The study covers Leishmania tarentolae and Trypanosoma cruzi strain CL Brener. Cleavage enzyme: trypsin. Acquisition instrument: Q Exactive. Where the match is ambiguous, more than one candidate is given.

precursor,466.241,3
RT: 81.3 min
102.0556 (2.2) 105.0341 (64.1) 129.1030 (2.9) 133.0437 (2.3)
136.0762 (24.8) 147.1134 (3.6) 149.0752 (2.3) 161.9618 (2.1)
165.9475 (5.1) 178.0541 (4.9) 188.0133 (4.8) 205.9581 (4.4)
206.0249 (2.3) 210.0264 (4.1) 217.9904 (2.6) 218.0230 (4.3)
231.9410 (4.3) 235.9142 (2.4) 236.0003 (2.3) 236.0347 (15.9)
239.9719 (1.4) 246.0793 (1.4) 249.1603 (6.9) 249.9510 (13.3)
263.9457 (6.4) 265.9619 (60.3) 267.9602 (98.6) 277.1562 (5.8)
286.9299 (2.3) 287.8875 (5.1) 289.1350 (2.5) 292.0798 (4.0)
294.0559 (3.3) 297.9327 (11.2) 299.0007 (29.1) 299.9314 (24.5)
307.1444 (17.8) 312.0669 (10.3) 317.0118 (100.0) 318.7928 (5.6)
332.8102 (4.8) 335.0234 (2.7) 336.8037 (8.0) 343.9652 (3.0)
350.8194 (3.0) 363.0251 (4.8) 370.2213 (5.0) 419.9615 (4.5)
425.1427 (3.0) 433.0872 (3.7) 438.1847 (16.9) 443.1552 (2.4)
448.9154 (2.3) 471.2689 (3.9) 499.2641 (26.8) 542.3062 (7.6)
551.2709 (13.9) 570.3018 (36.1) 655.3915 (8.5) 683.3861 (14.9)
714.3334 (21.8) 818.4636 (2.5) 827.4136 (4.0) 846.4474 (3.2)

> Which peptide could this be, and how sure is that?
RVNEAIYLMC(cam)K [near certain, 99%]

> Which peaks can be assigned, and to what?
y1+ +K at 147.1134; y2+ +C(cam) at 307.1444; y3+ +M at 438.1847; y4+ +L at 551.2709; y5+ +Y at 714.3334; y6+ +I at 827.4136; b3+ +RVN at 370.2213; b4+ +E at 499.2641; b5+ +A at 570.3018; b6+ +I at 683.3861; b7+ +Y at 846.4474; y1-H2O+ at 129.1030; y2-H2O+ at 289.1350; b8-H2O++ at 471.2689; a5+ at 542.3062; a6+ at 655.3915; imm(E) at 102.0556; imm(C(cam)) at 133.0437; imm(Y) at 136.0762

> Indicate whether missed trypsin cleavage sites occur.
Missed after R1; count 1.

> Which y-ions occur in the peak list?
y1, y2, y3, y4, y5 and y6.

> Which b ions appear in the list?
b3, b4, b5, b6 and b7.